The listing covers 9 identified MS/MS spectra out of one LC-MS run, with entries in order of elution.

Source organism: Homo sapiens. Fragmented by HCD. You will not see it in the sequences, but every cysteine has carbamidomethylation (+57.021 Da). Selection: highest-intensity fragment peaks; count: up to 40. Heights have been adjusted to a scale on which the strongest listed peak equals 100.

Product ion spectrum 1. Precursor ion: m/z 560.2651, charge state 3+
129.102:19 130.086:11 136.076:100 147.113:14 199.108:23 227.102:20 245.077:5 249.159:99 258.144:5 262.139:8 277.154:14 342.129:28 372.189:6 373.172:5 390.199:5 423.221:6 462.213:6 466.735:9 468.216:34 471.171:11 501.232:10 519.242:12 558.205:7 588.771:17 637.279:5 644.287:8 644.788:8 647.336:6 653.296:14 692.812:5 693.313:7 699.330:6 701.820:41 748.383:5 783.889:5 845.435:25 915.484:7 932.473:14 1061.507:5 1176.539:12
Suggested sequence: YLPEDESPTKEQDK, probability 0.99
PTMs: none
Matched intensity: 96%
From protein: Armadillo repeat-containing protein 1 (ARMC1, Q9NVT9)
Stretches of unproven order: Y1-L2
Peak identities: 136.076 is immonium Y | 249.159 is a2 | 701.820 is y12²⁺ | 468.216 is y12³⁺ | 342.129 is internal PED | 845.435 is y7 | 199.108 is internal PT | 227.102 is internal PE | 129.102 is y1-H2O | 588.771 is y10²⁺ | 653.296 is y11²⁺ | 147.113 is y1 | 277.154 is b2 | 932.473 is y8 | 1176.539 is y10 | 519.242 is y4 | 130.086 is y1-NH3 | 471.171 is internal PEDE | 501.232 is y4-H2O | 466.735 is y8²⁺ | 262.139 is y2 | 644.788 is y11-H2O²⁺ M+1 | 644.287 is y11-H2O²⁺ | 558.205 is internal PEDES | 693.313 is y12-NH3²⁺ | 372.189 is y3-H2O | 423.221 is y7²⁺ | 699.330 is internal PTKEQD | 647.336 is y5 | 1061.507 is y9 | 748.383 is y6 | 692.812 is y12-H2O²⁺ | 373.172 is y3-NH3 | 245.077 is internal ED | 390.199 is y3 | 258.144 is internal KE

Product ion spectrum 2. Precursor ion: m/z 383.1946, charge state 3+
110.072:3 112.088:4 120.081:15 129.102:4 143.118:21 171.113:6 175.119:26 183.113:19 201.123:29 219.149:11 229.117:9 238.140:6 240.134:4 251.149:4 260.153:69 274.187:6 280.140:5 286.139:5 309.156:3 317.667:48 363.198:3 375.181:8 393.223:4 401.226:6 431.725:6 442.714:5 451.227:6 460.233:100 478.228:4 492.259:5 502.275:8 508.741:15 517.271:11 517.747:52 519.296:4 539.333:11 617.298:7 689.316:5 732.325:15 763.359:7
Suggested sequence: IDGLDDTSRR, probability 0.99
PTMs: none
Matched intensity: 78%
From protein: Armadillo repeat-containing protein 1 (ARMC1, Q9NVT9)
Stretches of unproven order: T7-R9
Peak identities: 460.233 is y8²⁺ | 260.153 is y4²⁺ | 517.747 is y9²⁺ | 317.667 is y5²⁺ | 201.123 is a2 | 175.119 is y1 | 143.118 is internal GL-CO | 508.741 is y9-H2O²⁺ | 732.325 is y6-NH3 | 229.117 is b2 | 502.275 is y4-NH3 | 375.181 is y6²⁺ | 617.298 is y5-NH3 | 401.226 is y3-NH3 | 451.227 is y8-H2O²⁺ | 431.725 is y7²⁺ | 171.113 is internal GL | 286.139 is b3 | 478.228 is b9-H2O²⁺ | 519.296 is y4 | 251.149 is y4-H2O²⁺ | 112.088 is immonium R-NH3 | 309.156 is y5-NH3²⁺

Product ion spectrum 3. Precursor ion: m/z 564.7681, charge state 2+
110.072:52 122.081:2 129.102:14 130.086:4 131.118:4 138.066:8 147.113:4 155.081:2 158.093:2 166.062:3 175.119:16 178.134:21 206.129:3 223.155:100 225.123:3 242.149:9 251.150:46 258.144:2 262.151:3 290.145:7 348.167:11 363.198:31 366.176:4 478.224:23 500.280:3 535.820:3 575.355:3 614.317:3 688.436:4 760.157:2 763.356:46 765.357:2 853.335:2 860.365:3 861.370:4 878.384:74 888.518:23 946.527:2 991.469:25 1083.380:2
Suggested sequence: HIDGLDDTSR, probability 0.99
PTMs: none
Matched intensity: 75%
From protein: Armadillo repeat-containing protein 1 (ARMC1, Q9NVT9)
Stretches of unproven order: G4-D6
Peak identities: 223.155 is a2 | 878.384 is y8 | 110.072 is immonium H | 763.356 is y7 | 251.150 is b2 | 363.198 is y3 | 991.469 is y9 | 478.224 is y4 | 175.119 is y1 | 348.167 is b3-H2O | 366.176 is b3 | 262.151 is y2 | 158.093 is y1-NH3

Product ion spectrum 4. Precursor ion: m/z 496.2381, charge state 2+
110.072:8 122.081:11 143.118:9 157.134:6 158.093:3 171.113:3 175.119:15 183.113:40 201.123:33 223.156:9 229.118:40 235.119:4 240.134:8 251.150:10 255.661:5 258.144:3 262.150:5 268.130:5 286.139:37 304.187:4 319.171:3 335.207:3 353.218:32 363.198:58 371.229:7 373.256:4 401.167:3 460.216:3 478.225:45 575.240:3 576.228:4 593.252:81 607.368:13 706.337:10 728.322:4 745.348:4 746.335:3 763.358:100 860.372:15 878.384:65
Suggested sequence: IDGLDDTSR, probability 0.99
PTMs: none
Matched intensity: 76%
From protein: Armadillo repeat-containing protein 1 (ARMC1, Q9NVT9)
Stretches of unproven order: none
Peak identities: 763.358 is y7 | 593.252 is y5 | 878.384 is y8 | 363.198 is y3 | 478.225 is y4 | 229.118 is b2 | 286.139 is b3 | 201.123 is a2 | 860.372 is y8-H2O | 175.119 is y1 | 706.337 is y6 | 143.118 is internal GL-CO | 268.130 is b3-H2O | 262.150 is y2 | 576.228 is y5-NH3 | 745.348 is y7-H2O | 158.093 is y1-NH3 | 746.335 is y7-NH3 | 575.240 is y5-H2O | 171.113 is internal GL | 258.144 is a3 | 460.216 is y4-H2O | 401.167 is internal DGLD

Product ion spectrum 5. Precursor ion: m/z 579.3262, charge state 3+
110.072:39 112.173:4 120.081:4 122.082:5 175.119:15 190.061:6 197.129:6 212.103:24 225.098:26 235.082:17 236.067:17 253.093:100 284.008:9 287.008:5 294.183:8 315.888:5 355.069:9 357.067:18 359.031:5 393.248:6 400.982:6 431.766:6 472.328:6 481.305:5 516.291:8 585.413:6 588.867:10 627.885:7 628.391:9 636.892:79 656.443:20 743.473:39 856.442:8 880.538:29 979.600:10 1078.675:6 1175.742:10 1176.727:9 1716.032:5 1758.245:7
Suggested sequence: DHPNPPVVHSALLALR, probability 0.99
PTMs: none
Matched intensity: 78%
From protein: Armadillo repeat-containing protein 1 (ARMC1, Q9NVT9)
Stretches of unproven order: D1-H2, P3-N4, L13-L15
Peak identities: 253.093 is b2 | 636.892 is y12²⁺ | 743.473 is y7 | 110.072 is immonium H | 880.538 is y8 | 225.098 is a2 | 212.103 is internal PN | 656.443 is y6 | 235.082 is b2-H2O | 175.119 is y1 | 979.600 is y9 | 1175.742 is y11 | 628.391 is y12-NH3²⁺ | 294.183 is internal PPV | 856.442 is b8 | 627.885 is y12-H2O²⁺ | 197.129 is internal PV | 393.248 is internal PPVV | 1078.675 is y10 | 585.413 is y5 | 472.328 is y4 | 431.766 is y8-H2O²⁺ | 481.305 is y9-H2O²⁺

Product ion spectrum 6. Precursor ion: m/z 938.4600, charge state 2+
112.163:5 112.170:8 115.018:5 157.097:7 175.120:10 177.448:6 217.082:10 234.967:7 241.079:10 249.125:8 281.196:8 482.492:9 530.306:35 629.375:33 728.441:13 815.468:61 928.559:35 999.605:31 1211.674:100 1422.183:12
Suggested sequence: STMSEEPDALSVVNQLR, probability 0.99
PTMs: none
Matched intensity: 79%
From protein: Armadillo repeat-containing protein 1 (ARMC1, Q9NVT9)
Stretches of unproven order: S1-E6, P7-D8, N14-L16
Peak identities: 1211.674 is y11 | 815.468 is y7 | 928.559 is y8 | 530.306 is y4 | 629.375 is y5 | 999.605 is y9 | 728.441 is y6 | 217.082 is internal SE | 175.120 is y1

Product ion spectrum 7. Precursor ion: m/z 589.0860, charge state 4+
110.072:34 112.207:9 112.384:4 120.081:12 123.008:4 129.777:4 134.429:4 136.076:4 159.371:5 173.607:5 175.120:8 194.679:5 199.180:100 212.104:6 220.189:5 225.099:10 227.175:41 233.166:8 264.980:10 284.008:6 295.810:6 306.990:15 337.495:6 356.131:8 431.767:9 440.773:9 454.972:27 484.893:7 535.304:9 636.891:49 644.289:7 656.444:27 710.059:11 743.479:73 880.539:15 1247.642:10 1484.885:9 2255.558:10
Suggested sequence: LILFMDHPNPPVVHSALLALR, probability 0.90
PTMs: none
Matched intensity: 66%
From protein: Armadillo repeat-containing protein 1 (ARMC1, Q9NVT9)
Stretches of unproven order: L3-N9, P10-V13, A16-L20
Peak identities: 199.180 is a2 | 743.479 is y7 | 636.891 is y12²⁺ | 227.175 is b2 | 110.072 is immonium H | 656.444 is y6 | 880.539 is y8 | 120.081 is immonium F | 225.099 is internal HS | 431.767 is y8-H2O²⁺ | 440.773 is y8²⁺ | 175.120 is y1 | 212.104 is internal PN

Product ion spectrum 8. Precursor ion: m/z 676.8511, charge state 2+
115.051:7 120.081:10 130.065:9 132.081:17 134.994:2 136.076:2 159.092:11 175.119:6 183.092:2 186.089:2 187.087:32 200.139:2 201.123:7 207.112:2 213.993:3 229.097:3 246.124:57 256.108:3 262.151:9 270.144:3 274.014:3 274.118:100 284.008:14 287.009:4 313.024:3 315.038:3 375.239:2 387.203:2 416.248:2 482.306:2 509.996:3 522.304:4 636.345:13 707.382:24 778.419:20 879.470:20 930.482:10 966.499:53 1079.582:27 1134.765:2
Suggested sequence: SWLSTAANFLSR, probability 0.99
PTMs: none
Matched intensity: 74%
From protein: Armadillo repeat-containing protein 1 (ARMC1, Q9NVT9)
Stretches of unproven order: S1-W2
Peak identities: 274.118 is b2 | 246.124 is a2 | 966.499 is y9 | 1079.582 is y10 | 707.382 is y6 | 778.419 is y7 | 879.470 is y8 | 636.345 is y5 | 159.092 is immonium W | 120.081 is immonium F | 262.151 is y2 | 201.123 is internal LS | 175.119 is y1 | 522.304 is y4 | 256.108 is b2-H2O | 387.203 is b3 | 186.089 is internal AN | 375.239 is y3

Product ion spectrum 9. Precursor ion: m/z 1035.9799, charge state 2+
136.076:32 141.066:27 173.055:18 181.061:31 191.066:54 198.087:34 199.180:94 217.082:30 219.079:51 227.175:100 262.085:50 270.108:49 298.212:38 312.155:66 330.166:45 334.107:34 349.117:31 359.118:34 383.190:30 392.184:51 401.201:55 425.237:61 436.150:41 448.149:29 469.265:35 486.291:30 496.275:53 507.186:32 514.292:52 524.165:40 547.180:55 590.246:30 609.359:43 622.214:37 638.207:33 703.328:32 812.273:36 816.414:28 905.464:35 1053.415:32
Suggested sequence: LLASEIYDILQSSNM[Oxidation]ADGD, probability 0.99
PTMs: oxidation on M15
Matched intensity: 72%
From protein: Armadillo repeat-containing protein 1 (ARMC1, Q9NVT9)
Stretches of unproven order: S4-E5, I6-D8, L10-Q11, M15-D17, G18-D19
Peak identities: 227.175 is b2 | 199.180 is a2 | 312.155 is internal SEI-H2O | 401.201 is internal LASE | 191.066 is y2 | 496.275 is b5-H2O | 514.292 is b5 | 219.079 is internal M[Oxidation]A | 392.184 is internal IYD | 262.085 is internal NM[Oxidation] | 330.166 is internal SEI | 609.359 is b6-H2O | 436.150 is internal SSNM[Oxidation] | 524.165 is y5 | 298.212 is b3 | 812.273 is y8 | 905.464 is b8 | 359.118 is y4-H2O | 334.107 is internal M[Oxidation]AD | 638.207 is y6 | 136.076 is immonium Y | 1053.415 is y10 | 349.117 is internal SNM[Oxidation] | 486.291 is a5 | 217.082 is internal SE | 448.149 is internal NM[Oxidation]AD | 173.055 is y2-H2O